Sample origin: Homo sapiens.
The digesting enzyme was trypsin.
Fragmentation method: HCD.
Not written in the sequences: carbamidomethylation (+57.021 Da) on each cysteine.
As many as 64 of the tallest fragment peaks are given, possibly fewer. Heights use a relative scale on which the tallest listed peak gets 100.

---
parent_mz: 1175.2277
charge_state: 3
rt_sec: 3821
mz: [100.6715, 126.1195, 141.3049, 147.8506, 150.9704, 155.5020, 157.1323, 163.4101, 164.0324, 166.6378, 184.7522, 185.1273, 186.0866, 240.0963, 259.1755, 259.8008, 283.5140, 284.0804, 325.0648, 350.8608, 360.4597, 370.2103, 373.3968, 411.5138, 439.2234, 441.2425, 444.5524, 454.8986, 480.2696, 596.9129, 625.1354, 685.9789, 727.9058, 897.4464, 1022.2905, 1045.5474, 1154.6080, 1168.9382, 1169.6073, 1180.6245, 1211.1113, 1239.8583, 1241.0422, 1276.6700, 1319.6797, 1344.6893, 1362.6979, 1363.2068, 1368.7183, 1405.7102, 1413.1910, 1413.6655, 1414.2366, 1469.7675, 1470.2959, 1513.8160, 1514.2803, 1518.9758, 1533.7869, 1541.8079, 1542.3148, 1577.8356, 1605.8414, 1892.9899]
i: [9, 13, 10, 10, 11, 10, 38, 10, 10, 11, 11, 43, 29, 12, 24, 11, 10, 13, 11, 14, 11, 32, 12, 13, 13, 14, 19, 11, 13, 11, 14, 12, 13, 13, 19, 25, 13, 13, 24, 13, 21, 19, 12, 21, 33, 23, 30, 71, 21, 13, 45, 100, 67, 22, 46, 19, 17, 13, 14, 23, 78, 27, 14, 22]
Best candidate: AIGQAGSLTSSEDTLTVVTADHSHVFTFGGYTPR selected as M+1
Reliability: weak
Precursor neutral mass: 3522.661 Da (M+1 peak)
Assigned peaks: a2 at 157.1323, b2 at 185.1273, b4 at 370.2103, b5 at 441.2425, y22++ at 1211.1113, y26++ at 1413.1910, b15-H2O at 1413.6655